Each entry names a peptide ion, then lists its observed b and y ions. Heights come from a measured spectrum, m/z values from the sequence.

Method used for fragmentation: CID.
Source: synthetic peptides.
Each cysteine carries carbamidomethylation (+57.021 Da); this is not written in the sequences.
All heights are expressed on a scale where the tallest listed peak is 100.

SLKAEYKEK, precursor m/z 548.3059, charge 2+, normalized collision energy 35
201.123	4	b(2)
276.155	5	y(2)
329.218	4	b(3)
384.200	2	y(6)++
400.255	16	b(4)
404.250	5	y(3)
410.732	1	b(7)++
448.248	100	y(7)++
475.253	13	b(8)++
504.790	9	y(8)++
529.298	21	b(5)
567.314	26	y(4)
692.361	8	b(6)
696.356	22	y(5)
767.393	82	y(6)
820.456	13	b(7)
895.488	22	y(7)
949.499	14	b(8)

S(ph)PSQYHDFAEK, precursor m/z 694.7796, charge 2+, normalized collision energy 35
265.058	1	b(2)
276.155	1	y(2)
305.148	1	y(5)++
347.193	3	y(3)
373.677	1	y(6)++
448.153	1	b(7)++
480.149	1	b(4)
494.261	10	y(4)
519.238	4	y(8)++
557.206	1	b(9)++
562.754	100	y(9)++
609.288	10	y(5)
611.280	86	y(10)++
643.212	2	b(5)
746.347	4	y(6)
780.271	2	b(6)
895.298	2	b(7)
909.410	5	y(7)
1037.469	9	y(8)
1042.367	1	b(8)
1113.404	2	b(9)
1242.446	2	b(10)

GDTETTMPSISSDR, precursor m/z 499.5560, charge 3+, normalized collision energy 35
232.609	7	y(4)++
289.151	11	y(5)++
377.178	21	y(3)
381.193	36	y(7)++
446.713	68	y(8)++
464.210	100	y(4)
547.761	7	y(10)++
577.294	11	y(5)
605.241	21	b(6)
664.326	7	y(6)
736.282	7	b(7)
761.379	4	y(7)
920.367	4	b(9)

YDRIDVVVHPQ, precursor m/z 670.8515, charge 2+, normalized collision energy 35
244.129	42	y(2)
381.188	6	y(3)
381.693	2	b(6)++
397.214	1	y(7)++
435.199	5	b(3)
480.257	4	y(4)
531.806	40	y(9)++
548.283	4	b(4)
549.291	18	b(9)++
579.325	6	y(5)
589.320	7	y(10)++
597.817	23	b(10)++
663.310	36	b(5)
678.393	5	y(6)
762.378	5	b(6)
793.420	3	y(7)
861.446	10	b(7)
906.504	3	y(8)
960.515	36	b(8)
1097.574	100	b(9)
1194.627	7	b(10)

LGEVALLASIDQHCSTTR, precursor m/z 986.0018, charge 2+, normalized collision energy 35
399.224	3	b(4)
464.246	7	y(4)
470.261	9	b(5)
583.345	19	b(6)
602.772	2	y(10)++
624.277	22	y(5)
638.291	4	y(11)++
694.833	3	y(12)++
696.429	11	b(7)
751.375	8	y(13)++
754.382	2	b(14)++
761.336	32	y(6)
767.466	19	b(8)
786.894	13	y(14)++
836.428	24	y(15)++
848.422	2	b(16)++
854.498	7	b(9)
889.394	56	y(7)
898.946	4	b(17)++
900.949	4	y(16)++
929.460	6	y(17)++
967.582	40	b(10)
1004.421	66	y(8)
1082.609	15	b(11)
1117.505	35	y(9)
1204.537	94	y(10)
1210.668	3	b(12)
1275.575	100	y(11)
1347.727	18	b(13)
1388.659	45	y(12)
1501.743	13	y(13)
1507.757	10	b(14)
1572.780	8	y(14)
1594.789	3	b(15)
1695.837	1	b(16)
1796.885	4	b(17)

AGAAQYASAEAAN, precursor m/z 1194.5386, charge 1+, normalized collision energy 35
633.299	7	b(7)
791.368	15	b(9)
796.347	2	y(8)
920.411	36	b(10)
924.406	2	y(9)
991.448	57	b(11)
1062.485	100	b(12)
1123.501	1	y(12)